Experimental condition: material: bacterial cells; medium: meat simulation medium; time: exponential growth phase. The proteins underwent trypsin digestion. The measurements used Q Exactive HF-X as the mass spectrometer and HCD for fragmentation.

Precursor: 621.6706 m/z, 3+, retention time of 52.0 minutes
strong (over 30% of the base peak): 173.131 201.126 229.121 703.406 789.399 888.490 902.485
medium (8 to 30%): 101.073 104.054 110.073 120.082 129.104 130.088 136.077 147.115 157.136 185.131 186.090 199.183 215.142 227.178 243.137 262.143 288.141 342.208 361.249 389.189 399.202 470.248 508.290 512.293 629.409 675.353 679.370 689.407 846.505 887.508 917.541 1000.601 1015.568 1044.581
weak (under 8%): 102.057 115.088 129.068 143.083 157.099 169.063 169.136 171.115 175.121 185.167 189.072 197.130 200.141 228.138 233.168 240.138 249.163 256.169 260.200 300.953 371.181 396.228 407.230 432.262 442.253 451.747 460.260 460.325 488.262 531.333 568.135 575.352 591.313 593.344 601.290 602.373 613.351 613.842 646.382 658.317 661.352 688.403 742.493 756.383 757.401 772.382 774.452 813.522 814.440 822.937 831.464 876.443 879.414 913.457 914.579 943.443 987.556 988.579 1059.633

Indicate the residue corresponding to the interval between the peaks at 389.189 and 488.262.
The distance between the peaks is 99.073, which fits the residue mass of valine (V), 99.068.

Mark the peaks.
101.073 -> Q immonium, 104.054 -> M immonium, 129.104 -> y(1)-H2O, 130.088 -> y(1)-NH3, 147.115 -> y(1), 173.131 -> a(2), 201.126 -> b(2), 260.200 -> y(2), 288.141 -> int. MGV, 361.249 -> y(3), 371.181 -> b(4)-H2O, 389.189 -> b(4), 407.230 -> y(8)-H2O(2+), 470.248 -> b(5)-H2O, 488.262 -> b(5), 575.352 -> y(5), 601.290 -> b(6)-H2O, 646.382 -> y(6), 679.370 -> y(14)-H2O(2+), 703.406 -> y(7), 814.440 -> y(8)-NH3, 822.937 -> y(17)-H2O(2+), 831.464 -> y(8), 876.443 -> b(9), 888.490 -> y(9), 987.556 -> y(10), 1044.581 -> y(11)

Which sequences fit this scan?
SIMGVMSLGVGQGADVTIK
Conf.: near certain
Another precursor seems to contribute: DLILNYLHDK, 2+, precursor 622.35. Ions: 229.121 -> b(2), 262.143 -> y(2), 342.208 -> b(3), 399.202 -> y(3), 675.353 -> y(5), 789.399 -> y(6), 902.485 -> y(7), 1015.568 -> y(8)